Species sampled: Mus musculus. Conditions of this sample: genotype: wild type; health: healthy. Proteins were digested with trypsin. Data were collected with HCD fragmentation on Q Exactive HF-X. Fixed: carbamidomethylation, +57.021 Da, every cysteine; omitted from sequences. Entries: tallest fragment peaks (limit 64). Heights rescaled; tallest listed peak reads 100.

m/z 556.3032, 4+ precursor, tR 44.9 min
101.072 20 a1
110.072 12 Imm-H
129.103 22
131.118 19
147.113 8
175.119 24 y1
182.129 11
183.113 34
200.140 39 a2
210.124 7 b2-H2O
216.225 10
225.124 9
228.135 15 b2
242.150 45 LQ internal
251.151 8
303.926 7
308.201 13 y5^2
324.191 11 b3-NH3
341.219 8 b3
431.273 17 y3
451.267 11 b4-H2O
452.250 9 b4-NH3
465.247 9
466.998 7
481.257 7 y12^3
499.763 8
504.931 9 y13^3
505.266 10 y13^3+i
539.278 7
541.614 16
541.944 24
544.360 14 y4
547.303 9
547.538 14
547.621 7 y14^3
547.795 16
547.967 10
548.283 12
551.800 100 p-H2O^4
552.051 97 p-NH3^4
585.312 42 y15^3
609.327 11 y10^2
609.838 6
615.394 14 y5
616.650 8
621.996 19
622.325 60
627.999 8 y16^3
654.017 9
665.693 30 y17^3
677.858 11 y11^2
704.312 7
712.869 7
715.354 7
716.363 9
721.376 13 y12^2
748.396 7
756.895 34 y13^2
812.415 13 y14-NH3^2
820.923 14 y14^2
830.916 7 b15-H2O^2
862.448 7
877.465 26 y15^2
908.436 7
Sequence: QVLQLQASHKESEEALQKR [almost certain]
Modifications: none
Formula: C94H160N30O32
Theoretical neutral mass: 2221.1815 Da
Matched intensity: 63%
Cleavages seen: 12 of 18
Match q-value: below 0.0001
Measured neutral mass: 2221.184 Da
Stretches of unproven order: Q1-V2, K10-E14, Q17-K18